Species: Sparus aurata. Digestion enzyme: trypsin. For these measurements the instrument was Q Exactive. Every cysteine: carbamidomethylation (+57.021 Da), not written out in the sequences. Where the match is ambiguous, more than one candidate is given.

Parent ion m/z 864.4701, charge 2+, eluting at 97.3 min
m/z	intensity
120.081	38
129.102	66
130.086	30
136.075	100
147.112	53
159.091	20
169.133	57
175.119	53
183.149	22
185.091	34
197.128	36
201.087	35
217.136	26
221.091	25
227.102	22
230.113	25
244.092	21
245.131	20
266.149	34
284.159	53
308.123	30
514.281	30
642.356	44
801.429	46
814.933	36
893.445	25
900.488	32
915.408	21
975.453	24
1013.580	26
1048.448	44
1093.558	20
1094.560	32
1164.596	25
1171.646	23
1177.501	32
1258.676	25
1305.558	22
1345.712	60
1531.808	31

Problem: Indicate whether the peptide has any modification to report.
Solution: Nope.

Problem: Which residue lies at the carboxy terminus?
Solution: Residue: lysine (K).

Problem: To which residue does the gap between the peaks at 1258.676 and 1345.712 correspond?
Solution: The residue matching the gap of 87.036 is serine (S), residue mass 87.032.

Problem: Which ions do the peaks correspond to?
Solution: y1+ +K = 147.112 | y4+ +HMV = 514.281 | y7+ +SSL = 801.429 | y8+ +V = 900.488 | y9+ +L = 1013.580 | y11+ +SA = 1171.646 | y12+ +S = 1258.676 | y13+ +S = 1345.712 | y15+ +SV = 1531.808 | y16++ +P = 814.933 | b2+ +VP = 197.128 | b3+ +S = 284.159 | y1-H2O+ = 129.102 | y1-NH3+ = 130.086 | b3-H2O+ = 266.149 | a2+ = 169.133 | int PS = 185.091

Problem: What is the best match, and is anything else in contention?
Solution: VPSVSSSALVSSLHMVK - 99%

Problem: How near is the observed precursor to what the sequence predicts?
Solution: The calculated m/z comes out at 864.4717, for an error of -1.8 ppm.

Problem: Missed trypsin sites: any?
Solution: No site was missed.